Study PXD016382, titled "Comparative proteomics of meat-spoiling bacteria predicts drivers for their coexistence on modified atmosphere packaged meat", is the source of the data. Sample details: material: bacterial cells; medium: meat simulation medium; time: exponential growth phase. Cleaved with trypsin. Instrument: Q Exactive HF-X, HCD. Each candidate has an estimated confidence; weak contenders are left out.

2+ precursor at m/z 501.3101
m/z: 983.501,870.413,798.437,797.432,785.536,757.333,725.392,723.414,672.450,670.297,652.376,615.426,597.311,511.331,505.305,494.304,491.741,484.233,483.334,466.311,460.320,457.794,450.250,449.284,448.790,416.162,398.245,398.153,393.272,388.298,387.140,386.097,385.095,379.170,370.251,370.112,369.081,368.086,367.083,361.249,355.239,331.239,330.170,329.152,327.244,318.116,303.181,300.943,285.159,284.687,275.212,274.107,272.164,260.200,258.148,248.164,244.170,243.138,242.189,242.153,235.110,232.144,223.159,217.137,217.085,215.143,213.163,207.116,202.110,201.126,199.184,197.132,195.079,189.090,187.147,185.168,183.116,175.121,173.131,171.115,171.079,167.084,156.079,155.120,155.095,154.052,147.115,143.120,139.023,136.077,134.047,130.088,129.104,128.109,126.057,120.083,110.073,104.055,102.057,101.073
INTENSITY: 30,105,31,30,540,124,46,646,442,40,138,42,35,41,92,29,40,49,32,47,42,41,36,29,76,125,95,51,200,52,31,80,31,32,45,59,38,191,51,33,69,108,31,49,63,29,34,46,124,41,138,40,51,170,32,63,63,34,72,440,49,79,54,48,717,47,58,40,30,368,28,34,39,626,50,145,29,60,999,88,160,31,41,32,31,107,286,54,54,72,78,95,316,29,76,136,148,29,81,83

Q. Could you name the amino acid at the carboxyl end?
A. It is lysine (K).

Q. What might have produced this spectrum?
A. SELGNLLKK [0.99]

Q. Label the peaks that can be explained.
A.
102.057  immonium E
129.104  y1-18
130.088  y1-17
147.115  y1
189.090  a2
217.085  b2
275.212  y2
285.159  internal LGN
330.170  b3
388.298  y3
393.272  y7(2+)
398.245  internal LGNL
448.790  y8-18(2+)
449.284  y8-17(2+)
457.794  y8(2+)
615.426  y5
672.450  y6
785.536  y7

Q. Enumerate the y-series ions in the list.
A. y1, y2, y3, y5, y6, y7 and y8.